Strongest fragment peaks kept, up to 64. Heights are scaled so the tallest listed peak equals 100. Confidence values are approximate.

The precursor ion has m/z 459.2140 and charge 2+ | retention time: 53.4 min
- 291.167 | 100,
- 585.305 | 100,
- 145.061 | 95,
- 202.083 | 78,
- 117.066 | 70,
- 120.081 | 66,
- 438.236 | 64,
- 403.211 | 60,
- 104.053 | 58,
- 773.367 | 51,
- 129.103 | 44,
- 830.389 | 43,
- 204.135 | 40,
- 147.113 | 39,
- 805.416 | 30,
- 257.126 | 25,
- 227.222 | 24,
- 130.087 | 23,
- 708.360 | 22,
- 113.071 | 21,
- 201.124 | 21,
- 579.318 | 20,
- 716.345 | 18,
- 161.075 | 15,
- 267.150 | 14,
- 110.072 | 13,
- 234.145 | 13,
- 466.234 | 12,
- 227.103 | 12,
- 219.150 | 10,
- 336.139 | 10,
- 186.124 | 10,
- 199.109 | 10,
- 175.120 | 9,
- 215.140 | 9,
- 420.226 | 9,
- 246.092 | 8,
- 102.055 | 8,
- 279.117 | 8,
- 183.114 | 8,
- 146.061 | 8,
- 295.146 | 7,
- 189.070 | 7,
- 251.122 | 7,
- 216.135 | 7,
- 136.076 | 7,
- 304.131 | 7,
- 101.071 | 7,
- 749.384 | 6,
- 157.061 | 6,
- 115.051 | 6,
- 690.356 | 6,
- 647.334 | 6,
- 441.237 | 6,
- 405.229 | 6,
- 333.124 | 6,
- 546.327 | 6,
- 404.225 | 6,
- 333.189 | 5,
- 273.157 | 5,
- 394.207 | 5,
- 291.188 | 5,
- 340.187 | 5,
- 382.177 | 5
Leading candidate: SGGMFFSGK (firm, 99%)
Mods: none | Formula: C41H60N10O12S | Monoisotopic mass: 916.4113 Da | Share of listed intensity explained: 70% | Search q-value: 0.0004 | Source protein: DNA mismatch repair protein (msh6, Q803S7) | Neutral mass: 916.413 Da | Residues whose order the peaks leave open: none
What each peak is:
* 291.17 = y3
* 585.31 = y5
* 145.06 = b2
* 202.08 = b3
* 117.07 = a2
* 120.08 = immonium F
* 438.24 = y4
* 104.05 = immonium M
* 773.37 = y7
* 129.10 = y1-H2O
* 830.39 = y8
* 204.14 = y2
* 147.11 = y1
* 130.09 = y1-NH3
* 716.35 = y6
* 161.08 = int(GM-CO)
* 267.15 = int(FF-CO)
* 336.14 = int(GMF)
* 186.12 = y2-H2O
* 420.23 = y4-H2O
* 246.09 = int(GGM)
* 279.12 = int(MF)
* 295.15 = int(FF)
* 189.07 = int(GM)
* 251.12 = int(MF-CO)
* 115.05 = int(GG)
* 333.12 = b4
* 273.16 = y3-H2O
* 382.18 = int(FFS)

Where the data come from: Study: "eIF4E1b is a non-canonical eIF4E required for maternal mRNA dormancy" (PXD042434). Taxonomy: Danio rerio. Proteins were subjected to digestion with trypsin. Precursor fragmentation: HCD.